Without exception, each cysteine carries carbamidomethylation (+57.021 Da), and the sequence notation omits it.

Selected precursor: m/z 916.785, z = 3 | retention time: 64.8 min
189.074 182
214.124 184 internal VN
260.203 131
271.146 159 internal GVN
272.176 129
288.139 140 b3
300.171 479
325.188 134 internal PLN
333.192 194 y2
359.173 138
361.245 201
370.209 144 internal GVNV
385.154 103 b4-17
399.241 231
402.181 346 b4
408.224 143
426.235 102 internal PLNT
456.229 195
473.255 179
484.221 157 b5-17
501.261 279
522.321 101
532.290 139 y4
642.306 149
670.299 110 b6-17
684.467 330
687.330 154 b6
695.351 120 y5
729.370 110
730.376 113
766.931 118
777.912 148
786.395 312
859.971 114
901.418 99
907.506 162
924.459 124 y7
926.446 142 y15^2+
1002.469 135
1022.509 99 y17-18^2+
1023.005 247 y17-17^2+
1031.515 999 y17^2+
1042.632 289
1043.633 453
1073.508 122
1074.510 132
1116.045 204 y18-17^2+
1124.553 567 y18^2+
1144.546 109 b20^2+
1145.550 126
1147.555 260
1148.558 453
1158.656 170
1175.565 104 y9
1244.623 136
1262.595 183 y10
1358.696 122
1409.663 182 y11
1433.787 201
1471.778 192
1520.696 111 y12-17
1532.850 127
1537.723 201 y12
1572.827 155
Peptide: MGVNVWPLNTVQFSNHTQYAQWK - confident
Modifications: none | Share of listed intensity explained: 43% | Bond coverage: 14 of 22 | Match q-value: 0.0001
Probable co-eluting peptide: NMITGAAQM[+15.9949]DGAILVVAATDGPMPQTR [z=3] - 359.17 (b3); 729.37 (y6); 786.40 (y7); 901.42 (y8); 1002.47 (y9); 1073.51 (y10)

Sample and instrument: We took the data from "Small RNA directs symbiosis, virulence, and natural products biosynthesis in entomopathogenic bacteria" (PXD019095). The sample under study is from Photorhabdus laumondii. The peptides come from proteins digested with trypsin. What were the spectra measured on? Q Exactive.